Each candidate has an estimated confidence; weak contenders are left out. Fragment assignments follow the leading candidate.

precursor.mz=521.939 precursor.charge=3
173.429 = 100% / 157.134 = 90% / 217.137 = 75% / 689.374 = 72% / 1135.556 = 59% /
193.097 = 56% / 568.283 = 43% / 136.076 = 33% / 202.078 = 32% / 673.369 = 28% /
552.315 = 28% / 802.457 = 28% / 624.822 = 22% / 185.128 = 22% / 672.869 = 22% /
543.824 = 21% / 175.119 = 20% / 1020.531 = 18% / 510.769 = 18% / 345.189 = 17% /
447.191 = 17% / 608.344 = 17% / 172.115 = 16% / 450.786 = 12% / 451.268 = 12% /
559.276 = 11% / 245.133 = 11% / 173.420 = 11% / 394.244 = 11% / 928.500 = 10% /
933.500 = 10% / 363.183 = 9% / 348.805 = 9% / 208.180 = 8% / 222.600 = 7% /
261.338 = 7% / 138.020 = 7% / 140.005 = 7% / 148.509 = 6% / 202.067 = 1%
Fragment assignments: y1 +R at 175.119 | y3 +IY at 451.268 | y4 +T at 552.315 | y5 +H at 689.374 | y5^2 at 345.189 | y6 +L at 802.457 | y7 +M at 933.500 | y8 +S at 1020.531 | y8^2 at 510.769 | y9 +D at 1135.556 | y9^2 at 568.283 | y10^2 +I at 624.822 | b2 +AI at 185.128 | y9-18^2 at 559.276 | a2 at 157.134 | internal-IM-28 at 217.137 | internal-IM at 245.133 | internal-MIDS at 447.191 | immonium Y at 136.076
ID: AIMIDSMLHTIYR - 0.99
PTMs: none
Chemical formula: C69H114N18O19S2
Cleavages seen: 10 of 12
Order not fixed by the main ion series: A1-I2, I11-Y12

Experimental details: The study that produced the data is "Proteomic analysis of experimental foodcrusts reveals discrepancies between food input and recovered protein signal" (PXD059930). Foodcrust extracted in 6 M GuHCl, reduced/alkylated (TCEP/CAA), SP3 bead clean-up, trypsin digestion, C18 ZipTip desalting; nanoLC C18 on Orbitrap Fusion, positive mode DDA top12, HCD. Peptides were generated by digestion with trypsin. The mass spectrometer used was Orbitrap Fusion, with HCD as the fragmentation method.